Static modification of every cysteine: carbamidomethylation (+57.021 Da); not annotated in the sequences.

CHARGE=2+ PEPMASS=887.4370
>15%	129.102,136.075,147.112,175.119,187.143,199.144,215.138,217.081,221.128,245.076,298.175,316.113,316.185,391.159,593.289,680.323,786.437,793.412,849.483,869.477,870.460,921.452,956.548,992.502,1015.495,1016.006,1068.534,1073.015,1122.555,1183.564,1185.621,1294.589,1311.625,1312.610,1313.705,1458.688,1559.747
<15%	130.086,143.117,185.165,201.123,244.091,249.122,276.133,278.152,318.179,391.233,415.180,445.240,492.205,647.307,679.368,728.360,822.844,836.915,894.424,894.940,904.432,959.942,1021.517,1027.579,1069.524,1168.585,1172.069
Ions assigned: y1 = 147.11, y2 = 278.15, y3 = 391.23, y5 = 593.29, y6 = 680.32, y7 = 793.41, y9 = 1068.53, y10 = 1183.56, y11 = 1311.63, y12 = 1458.69, y13 = 1559.75, y14++ = 836.92, b2 = 215.14, b3 = 316.19, y1-H2O = 129.10, y1-NH3 = 130.09, y8-NH3 = 904.43, y11-NH3 = 1294.59, y11-H2O++ = 647.31, b3-H2O = 298.18, b4-H2O = 445.24, a2 = 187.14, int LS = 201.12, int TF-CO = 221.13, int QD = 244.09, int TF = 249.12, int FQ = 276.13, int FQD = 391.16, int TFQD = 492.21
Shortlist: {"TITFQDFQLSSDLMK": "high, 99%"}
Modified residues: none
Theoretical neutral mass: 1772.8655 Da
Mass error: -3.4 ppm
Intensity explained: 51%
Cleavages seen: 12 of 14
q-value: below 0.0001
Neutral mass: 1772.859 Da
Residues the ladder does not order: F7-Q8, S11-D12

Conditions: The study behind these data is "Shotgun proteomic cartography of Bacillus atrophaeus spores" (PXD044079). The sample material stems from Bacillus atrophaeus ATCC 9372. The peptides come from proteins digested with trypsin. The experiment used Q Exactive HF as its mass spectrometer.